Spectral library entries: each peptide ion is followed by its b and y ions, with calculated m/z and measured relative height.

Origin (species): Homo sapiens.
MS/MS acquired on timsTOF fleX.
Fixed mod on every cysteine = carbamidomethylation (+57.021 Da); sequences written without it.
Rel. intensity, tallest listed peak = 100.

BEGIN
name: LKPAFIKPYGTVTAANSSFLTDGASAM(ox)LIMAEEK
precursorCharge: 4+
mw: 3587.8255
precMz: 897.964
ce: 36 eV
| Product m/z | Relative | ion |
| ---: | ---: | ---: |
| 871.921 | 60.0 | y16²⁺ |
| 980.479 | 34.3 | y8 |
| 997.541 | 100.0 | b19²⁺ |
| 1051.516 | 47.1 | y9 |
| 1054.083 | 50.0 | b20²⁺ |
| 1104.607 | 94.3 | b21²⁺ |
| 1138.548 | 68.6 | y10 |
END

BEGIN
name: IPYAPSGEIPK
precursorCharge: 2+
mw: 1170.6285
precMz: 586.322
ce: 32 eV
| Product m/z | Relative | ion |
| ---: | ---: | ---: |
| 629.329 | 36.7 | b6 |
| 727.398 | 30.0 | y7 |
| 815.393 | 15.3 | b8 |
| 928.477 | 47.3 | b9 |
| 961.499 | 100.0 | y9 |
| 1058.552 | 43.3 | y10 |
END

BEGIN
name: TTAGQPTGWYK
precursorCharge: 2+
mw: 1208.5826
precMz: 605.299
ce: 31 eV
| Product m/z | Relative | ion |
| ---: | ---: | ---: |
| 751.377 | 18.6 | y6 |
| 879.436 | 81.3 | y7 |
| 900.421 | 20.3 | b9 |
| 936.457 | 100.0 | y8 |
| 1007.495 | 81.3 | y9 |
END

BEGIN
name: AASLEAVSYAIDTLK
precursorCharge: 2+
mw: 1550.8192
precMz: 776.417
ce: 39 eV
| Product m/z | Relative | ion |
| ---: | ---: | ---: |
| 910.488 | 85.9 | y8 |
| 963.478 | 48.4 | b10 |
| 1009.556 | 100.0 | y9 |
| 1076.562 | 37.5 | b11 |
| 1080.594 | 57.8 | y10 |
| 1209.636 | 39.1 | y11 |
END

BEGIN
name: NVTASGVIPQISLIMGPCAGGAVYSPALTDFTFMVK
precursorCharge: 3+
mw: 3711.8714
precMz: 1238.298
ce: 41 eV
| Product m/z | Relative | ion |
| ---: | ---: | ---: |
| 839.462 | 79.1 | b9 |
| 937.971 | 100.0 | y18²⁺ |
| 967.521 | 41.8 | b10 |
| 988.481 | 70.2 | y8 |
| 1080.605 | 64.2 | b11 |
END